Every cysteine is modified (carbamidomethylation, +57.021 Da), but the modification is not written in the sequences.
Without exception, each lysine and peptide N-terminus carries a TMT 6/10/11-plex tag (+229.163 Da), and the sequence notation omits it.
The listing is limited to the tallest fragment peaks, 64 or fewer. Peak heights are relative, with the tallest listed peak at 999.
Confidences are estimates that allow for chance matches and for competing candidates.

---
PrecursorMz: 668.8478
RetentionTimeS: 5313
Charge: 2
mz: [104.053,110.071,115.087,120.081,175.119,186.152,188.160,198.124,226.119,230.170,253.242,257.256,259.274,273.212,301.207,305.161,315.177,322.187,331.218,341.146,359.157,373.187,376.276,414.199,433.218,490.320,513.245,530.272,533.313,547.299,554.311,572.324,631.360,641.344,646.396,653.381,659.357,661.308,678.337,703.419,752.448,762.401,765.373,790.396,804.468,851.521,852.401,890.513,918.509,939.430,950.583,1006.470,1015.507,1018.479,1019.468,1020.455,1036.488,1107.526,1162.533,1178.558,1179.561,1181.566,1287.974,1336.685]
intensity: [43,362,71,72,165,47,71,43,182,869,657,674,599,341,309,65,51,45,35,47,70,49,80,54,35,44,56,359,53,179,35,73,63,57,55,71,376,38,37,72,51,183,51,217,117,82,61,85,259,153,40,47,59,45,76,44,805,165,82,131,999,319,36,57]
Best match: APSSSMPQFR
Confidence: near certain
Modified residues: only the fixed ones | Calculated mass: 1335.6808 Da | Precursor mass error: +0.2 ppm | Intensity explained: 46% | Cleavages seen: 8 of 9 | Order not shown by the fragments: P7-Q8
Labelled peaks: 175.119 y1; 322.187 y2; 547.299 y4; 678.337 y5; 765.373 y6; 852.401 y7; 939.430 y8; 1036.488 y9; 301.207 b1; 572.324 b4; 659.357 b5; 790.396 b6; 1015.507 b8; 305.161 y2-NH3; 433.218 y3-NH3; 530.272 y4-NH3; 661.308 y5-NH3; 1018.479 y9-H2O; 1019.468 y9-NH3; 554.311 b4-H2O; 641.344 b5-H2O; 273.212 a1; 631.360 a5; 762.401 a6; 1336.685 precursor; 359.157 internal PSSS; 373.187 internal PQF; 104.053 Imm-M; 120.081 Imm-F; 230.170 tag ion

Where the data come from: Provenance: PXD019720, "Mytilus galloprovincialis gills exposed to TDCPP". The specimen is from Mytilus galloprovincialis. The sample: run type: fraction series; material: gills; mixed conditions: control, solvent control (acetone) and TDCPP 10 µg/L at 7 and 28 days; extract: high pH reversed-phase peptide fraction; fraction: fraction 6. The sample was digested using trypsin. Acquisition was done on LTQ Orbitrap Elite.